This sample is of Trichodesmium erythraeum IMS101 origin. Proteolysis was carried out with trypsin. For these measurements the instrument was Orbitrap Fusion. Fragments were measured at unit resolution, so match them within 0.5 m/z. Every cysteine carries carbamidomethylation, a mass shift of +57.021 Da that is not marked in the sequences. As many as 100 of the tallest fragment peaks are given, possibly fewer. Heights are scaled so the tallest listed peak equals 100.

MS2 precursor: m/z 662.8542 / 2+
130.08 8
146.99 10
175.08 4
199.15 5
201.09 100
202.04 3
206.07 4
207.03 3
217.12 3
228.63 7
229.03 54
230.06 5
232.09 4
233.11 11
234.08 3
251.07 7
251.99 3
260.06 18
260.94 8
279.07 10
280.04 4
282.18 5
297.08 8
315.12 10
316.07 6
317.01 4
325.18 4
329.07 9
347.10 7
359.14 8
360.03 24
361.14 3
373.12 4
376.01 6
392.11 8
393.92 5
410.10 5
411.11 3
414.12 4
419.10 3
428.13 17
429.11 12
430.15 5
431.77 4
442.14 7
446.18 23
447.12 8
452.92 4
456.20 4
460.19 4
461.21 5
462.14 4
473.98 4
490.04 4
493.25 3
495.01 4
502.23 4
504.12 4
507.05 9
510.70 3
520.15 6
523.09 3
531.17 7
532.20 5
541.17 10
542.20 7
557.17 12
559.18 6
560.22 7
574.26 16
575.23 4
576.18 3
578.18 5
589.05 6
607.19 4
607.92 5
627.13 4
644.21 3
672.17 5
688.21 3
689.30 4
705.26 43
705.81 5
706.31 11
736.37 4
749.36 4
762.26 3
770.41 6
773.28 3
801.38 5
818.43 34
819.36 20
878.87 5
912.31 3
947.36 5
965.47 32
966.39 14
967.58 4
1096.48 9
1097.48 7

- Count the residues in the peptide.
  11 residues long.

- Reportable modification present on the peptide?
  No reportable modification.

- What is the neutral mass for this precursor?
  Take the m/z, subtract 1.00728, multiply what remains by 2, and you get 1323.694 Da.

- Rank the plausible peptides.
  #1 DLMFLMQSVIK - 0.99

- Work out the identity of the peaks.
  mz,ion
201.09,a2
229.03,b2
705.26,y6
818.43,y7
965.47,y8
360.03,b3
446.18,y4
819.36,y7 13C
260.06,y2
428.13,y4-H2O
574.26,y5
557.17,y5-NH3
146.99,y1
1096.48,y9
507.05,b4
130.08,y1-NH3
447.12,y4 13C
359.14,y3
1097.48,y9 13C
801.38,y7-NH3
575.23,y5 13C
361.14,b3 13C

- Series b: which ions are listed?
  b2, b3 and b4.

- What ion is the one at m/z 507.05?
  That's b4 at m/z 507.05, in other words the first 4 residues (DLMF), charge 1+.

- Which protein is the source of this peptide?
  Uncharacterized protein (Tery_3997, Q10XK4), residues 338 to 348.